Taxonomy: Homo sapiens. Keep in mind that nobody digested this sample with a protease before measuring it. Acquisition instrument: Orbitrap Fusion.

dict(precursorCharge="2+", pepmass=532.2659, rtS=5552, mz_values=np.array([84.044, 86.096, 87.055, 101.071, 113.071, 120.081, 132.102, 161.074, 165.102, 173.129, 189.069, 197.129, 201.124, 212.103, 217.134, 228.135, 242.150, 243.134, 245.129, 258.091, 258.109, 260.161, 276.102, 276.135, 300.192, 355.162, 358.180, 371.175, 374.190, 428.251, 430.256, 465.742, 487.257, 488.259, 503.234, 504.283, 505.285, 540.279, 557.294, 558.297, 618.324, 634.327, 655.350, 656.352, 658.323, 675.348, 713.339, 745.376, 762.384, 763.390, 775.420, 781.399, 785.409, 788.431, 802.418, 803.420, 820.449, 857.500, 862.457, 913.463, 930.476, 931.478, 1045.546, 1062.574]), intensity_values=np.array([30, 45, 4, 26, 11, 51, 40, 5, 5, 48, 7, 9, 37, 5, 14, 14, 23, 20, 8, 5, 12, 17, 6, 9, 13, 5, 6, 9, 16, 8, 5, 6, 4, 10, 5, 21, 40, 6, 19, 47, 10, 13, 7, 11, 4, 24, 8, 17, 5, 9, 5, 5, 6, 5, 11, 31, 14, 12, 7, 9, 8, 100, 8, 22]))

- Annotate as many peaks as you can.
  y1 = 132.102, y2 = 260.161, y5 = 618.324, y6 = 675.348, y7 = 788.431, b2 = 189.069, b3 = 276.102, y2-H2O = 242.150, y2-NH3 = 243.134, y6-NH3 = 658.323, b3-H2O = 258.091, b4-H2O = 371.175, a2 = 161.074, imm(Q-NH3) = 84.044, imm(L/I) = 86.096, imm(N) = 87.055, imm(Q) = 101.071, imm(F) = 120.081

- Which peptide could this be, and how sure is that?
  GMSIGPNFQL
Posterior probability: 98%
Other candidates: none in contention
Probable co-eluting peptide: SLVQEPFQL/2 at m/z 530.79, with b2 = 201.124, b3 = 300.192, b4 = 428.251, y4 = 504.283, b5 = 557.294